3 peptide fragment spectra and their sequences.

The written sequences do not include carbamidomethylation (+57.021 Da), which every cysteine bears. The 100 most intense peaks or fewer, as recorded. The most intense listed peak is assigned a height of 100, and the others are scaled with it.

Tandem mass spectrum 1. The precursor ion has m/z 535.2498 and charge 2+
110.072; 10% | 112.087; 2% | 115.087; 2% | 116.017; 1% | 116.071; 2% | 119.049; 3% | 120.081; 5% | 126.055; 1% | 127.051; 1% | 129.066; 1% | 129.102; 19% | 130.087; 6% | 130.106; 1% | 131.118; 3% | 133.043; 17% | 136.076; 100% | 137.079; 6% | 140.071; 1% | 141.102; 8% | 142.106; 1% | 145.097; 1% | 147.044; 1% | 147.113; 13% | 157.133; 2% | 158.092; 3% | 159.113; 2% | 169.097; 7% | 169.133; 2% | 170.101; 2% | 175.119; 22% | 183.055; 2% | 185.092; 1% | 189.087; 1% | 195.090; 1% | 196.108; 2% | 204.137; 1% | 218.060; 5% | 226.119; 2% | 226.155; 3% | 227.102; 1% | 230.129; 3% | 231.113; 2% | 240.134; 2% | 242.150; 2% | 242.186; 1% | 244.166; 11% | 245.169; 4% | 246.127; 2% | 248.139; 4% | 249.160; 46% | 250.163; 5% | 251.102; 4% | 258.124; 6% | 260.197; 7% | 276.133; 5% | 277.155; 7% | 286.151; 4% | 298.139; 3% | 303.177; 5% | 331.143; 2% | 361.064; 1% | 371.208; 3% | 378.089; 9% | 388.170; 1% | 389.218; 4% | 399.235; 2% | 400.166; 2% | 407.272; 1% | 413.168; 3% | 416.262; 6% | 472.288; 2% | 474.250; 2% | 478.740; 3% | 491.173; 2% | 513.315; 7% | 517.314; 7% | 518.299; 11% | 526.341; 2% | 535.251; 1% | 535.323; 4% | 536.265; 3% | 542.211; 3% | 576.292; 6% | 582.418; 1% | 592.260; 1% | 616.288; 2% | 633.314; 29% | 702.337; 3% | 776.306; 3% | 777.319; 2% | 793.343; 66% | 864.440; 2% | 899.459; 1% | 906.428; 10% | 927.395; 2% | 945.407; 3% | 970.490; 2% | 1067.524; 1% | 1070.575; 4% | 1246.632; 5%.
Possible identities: {"YLCGCLQR": "99%"}
Ions assigned:
175.119  y(1) +R
303.177  y(2) +Q
416.262  y(3) +L
576.292  y(4) +C
633.314  y(5) +G
793.343  y(6) +C
906.428  y(7) +L
277.155  b(2) +YL
158.092  y(1)-17
286.151  y(2)-17
399.235  y(3)-17
616.288  y(5)-17
249.160  a(2)
535.251  parent(2+)
218.060  internal CG
242.150  internal LQ
331.143  internal LCG
378.089  internal CGC
491.173  internal LCGC
112.087  imm R-17
133.043  imm C(cam)
136.076  imm Y
137.079  imm Y iso1
250.163  a(2) iso1

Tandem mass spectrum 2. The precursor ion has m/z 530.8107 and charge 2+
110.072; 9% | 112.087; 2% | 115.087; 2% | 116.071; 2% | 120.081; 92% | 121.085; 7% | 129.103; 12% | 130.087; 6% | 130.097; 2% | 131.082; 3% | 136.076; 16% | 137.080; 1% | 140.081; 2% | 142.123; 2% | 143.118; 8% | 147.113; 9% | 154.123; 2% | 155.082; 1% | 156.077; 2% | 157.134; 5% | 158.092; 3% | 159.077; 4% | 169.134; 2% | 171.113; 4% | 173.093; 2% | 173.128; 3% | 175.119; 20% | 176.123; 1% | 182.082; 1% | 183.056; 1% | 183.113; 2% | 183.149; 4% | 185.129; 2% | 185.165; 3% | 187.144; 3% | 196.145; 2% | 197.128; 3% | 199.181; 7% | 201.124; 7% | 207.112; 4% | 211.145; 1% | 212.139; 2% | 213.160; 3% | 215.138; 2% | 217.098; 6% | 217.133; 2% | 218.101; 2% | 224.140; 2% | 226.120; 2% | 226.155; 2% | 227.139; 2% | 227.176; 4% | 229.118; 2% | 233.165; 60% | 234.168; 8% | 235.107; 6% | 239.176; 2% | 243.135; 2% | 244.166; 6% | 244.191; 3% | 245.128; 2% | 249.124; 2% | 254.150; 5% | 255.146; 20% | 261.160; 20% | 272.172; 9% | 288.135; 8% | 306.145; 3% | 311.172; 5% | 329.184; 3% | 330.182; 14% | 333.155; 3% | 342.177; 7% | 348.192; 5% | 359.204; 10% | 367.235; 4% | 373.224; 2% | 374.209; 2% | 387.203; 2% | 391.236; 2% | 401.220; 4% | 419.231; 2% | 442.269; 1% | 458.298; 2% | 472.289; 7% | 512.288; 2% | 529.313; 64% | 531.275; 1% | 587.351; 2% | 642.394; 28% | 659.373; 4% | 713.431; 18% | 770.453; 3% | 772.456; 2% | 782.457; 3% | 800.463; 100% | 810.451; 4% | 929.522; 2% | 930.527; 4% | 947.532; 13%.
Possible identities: {"LFSALGLSPR": "99%"}
Ions assigned:
175.119  y(1) +R
272.172  y(2) +P
359.204  y(3) +S
472.289  y(4) +L
642.394  y(6) +LG
713.431  y(7) +A
800.463  y(8) +S
947.532  y(9) +F
261.160  b(2) +LF
348.192  b(3) +S
419.231  b(4) +A
158.092  y(1)-17
255.146  y(2)-17
342.177  y(3)-17
512.288  y(5)-17
782.457  y(8)-18
929.522  y(9)-18
330.182  b(3)-18
401.220  b(4)-18
233.165  a(2)
391.236  a(4)
131.082  internal SA-28
143.118  internal LG-28
157.134  internal AL-28
159.077  internal SA
171.113  internal LG
173.128  internal LS-28
183.113  internal LS-18
185.129  internal AL
201.124  internal LS
207.112  internal FS-28
217.098  internal FS-18
235.107  internal FS
288.135  internal FSA-18
306.145  internal FSA
329.184  internal SALG
112.087  imm R-17
120.081  imm F
121.085  imm F iso1
176.123  y(1) iso1
218.101  internal FS-18 iso1
234.168  a(2) iso1

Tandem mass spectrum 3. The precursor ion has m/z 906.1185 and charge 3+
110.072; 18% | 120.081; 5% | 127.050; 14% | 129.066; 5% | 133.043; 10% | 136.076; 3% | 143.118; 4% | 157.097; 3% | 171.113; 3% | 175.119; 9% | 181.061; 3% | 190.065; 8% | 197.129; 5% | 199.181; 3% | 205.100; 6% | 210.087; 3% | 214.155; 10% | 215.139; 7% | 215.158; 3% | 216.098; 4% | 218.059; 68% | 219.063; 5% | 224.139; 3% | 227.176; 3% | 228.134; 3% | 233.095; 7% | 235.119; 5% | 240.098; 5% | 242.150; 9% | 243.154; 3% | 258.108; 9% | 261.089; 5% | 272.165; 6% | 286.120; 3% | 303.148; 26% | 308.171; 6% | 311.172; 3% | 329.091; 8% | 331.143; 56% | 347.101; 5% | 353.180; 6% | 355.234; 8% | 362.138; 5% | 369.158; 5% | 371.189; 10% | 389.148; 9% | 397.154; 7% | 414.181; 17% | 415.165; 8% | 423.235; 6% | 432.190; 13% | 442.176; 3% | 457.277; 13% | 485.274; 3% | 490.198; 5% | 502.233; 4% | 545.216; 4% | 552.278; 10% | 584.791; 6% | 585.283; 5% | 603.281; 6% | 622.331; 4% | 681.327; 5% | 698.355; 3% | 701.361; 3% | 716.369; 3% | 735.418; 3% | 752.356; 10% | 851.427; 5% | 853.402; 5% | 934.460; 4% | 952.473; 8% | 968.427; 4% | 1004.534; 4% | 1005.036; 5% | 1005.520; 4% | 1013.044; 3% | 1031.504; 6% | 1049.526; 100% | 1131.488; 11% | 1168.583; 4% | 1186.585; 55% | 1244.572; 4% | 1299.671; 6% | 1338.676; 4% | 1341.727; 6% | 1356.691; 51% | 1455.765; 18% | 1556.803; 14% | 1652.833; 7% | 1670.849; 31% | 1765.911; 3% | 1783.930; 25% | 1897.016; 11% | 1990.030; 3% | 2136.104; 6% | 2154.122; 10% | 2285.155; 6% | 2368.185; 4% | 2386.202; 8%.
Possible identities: {"CGITMEQLINTVGIHPTVAEEFTR": "99%"}
Ions assigned:
175.119  y(1) +R
423.235  y(3) +FT
552.278  y(4) +E
681.327  y(5) +E
752.356  y(6) +A
851.427  y(7) +V
952.473  y(8) +T
1049.526  y(9) +P
1186.585  y(10) +H
1299.671  y(11) +I
1356.691  y(12) +G
1455.765  y(13) +V
1556.803  y(14) +T
1670.849  y(15) +N
1783.930  y(16) +I
1897.016  y(17) +L
1013.044  y(18)(2+) +Q
2154.122  y(19) +E
2285.155  y(20) +M
2386.202  y(21) +T
218.059  b(2) +CG
331.143  b(3) +I
432.190  b(4) +T
934.460  y(8)-18
1168.583  y(10)-18
584.791  y(10)-18(2+)
585.283  y(10)-17(2+)
1338.676  y(12)-18
1652.833  y(15)-18
1765.911  y(16)-18
1004.534  y(18)-17(2+)
2136.104  y(19)-18
2368.185  y(21)-18
414.181  b(4)-18
545.216  b(5)-18
1244.572  b(11)-17
133.043  a(1)
190.065  a(2)
303.148  a(3)
143.118  internal GI-28
157.097  internal VG
171.113  internal GI
197.129  internal IT-18
199.181  internal LI-28
205.100  internal TM-28
214.155  internal QL-28
215.139  internal IT
216.098  internal NT
227.176  internal LI
228.134  internal IN
233.095  internal TM
235.119  internal HP
240.098  internal EQ-18
242.150  internal QL
258.108  internal EQ
261.089  internal ME
308.171  internal GIH
355.234  internal QLI
362.138  internal TME
389.148  internal MEQ
490.198  internal TMEQ
502.233  internal MEQL
110.072  imm H
120.081  imm F
215.158  internal QL-28 iso1
219.063  b(2) iso1
243.154  internal QL iso1
1005.036  y(18)-17(2+) iso1

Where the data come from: The study covers Spodoptera frugiperda and Trichoplusia ni. The digestion used trypsin. These are deconvoluted peaks, so an ion of higher charge, the precursor included, can appear at its 1+ m/z.